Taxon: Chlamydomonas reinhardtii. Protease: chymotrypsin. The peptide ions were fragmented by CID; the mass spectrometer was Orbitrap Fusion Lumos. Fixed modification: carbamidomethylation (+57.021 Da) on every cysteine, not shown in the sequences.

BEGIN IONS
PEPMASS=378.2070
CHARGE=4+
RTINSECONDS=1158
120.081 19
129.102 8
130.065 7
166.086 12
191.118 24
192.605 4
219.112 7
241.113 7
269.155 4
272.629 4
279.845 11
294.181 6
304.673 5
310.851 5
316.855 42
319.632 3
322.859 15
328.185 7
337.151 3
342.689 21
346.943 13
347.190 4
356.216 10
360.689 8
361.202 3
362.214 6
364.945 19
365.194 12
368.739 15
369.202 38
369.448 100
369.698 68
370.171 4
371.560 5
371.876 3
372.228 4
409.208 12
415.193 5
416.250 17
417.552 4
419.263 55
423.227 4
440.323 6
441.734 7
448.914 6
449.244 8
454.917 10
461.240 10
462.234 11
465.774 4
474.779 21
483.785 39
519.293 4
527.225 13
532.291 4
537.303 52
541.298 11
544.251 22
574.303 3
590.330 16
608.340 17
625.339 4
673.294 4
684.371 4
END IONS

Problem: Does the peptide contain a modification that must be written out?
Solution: No.

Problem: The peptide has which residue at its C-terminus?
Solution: It is phenylalanine (F).

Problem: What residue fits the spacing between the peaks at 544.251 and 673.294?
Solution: The match is glutamate (E): gap 129.043, residue mass 129.043.

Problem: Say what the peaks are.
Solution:
166.09,y1
294.18,y2
368.74,y6^2
419.26,y7^2
279.85,y7^3
483.79,y8^2
322.86,y8^3
541.30,y9^2
361.20,y9^3
423.23,y10^3
461.24,y11^3
544.25,b4
272.63,b4^2
673.29,b5
337.15,b5^2
448.91,b11^3
474.78,y8-18^2
532.29,y9-18^2
527.23,b4-17
120.08,immonium F
449.24,b11^3 iso1

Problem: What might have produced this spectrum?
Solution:
* KNWDETVKKSKF (very strong)

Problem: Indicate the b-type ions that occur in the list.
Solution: b4, b5 and b11.

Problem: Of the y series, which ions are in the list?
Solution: y1, y2, y6, y7, y8, y9, y10 and y11.

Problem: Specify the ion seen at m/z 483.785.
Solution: m/z: 483.785 | Ion: y8^2 | Description: the last 8 residues (ETVKKSKF), charge 2+

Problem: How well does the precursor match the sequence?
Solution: The theoretical value, m/z 378.2070, yields a relative error of +0.1 ppm.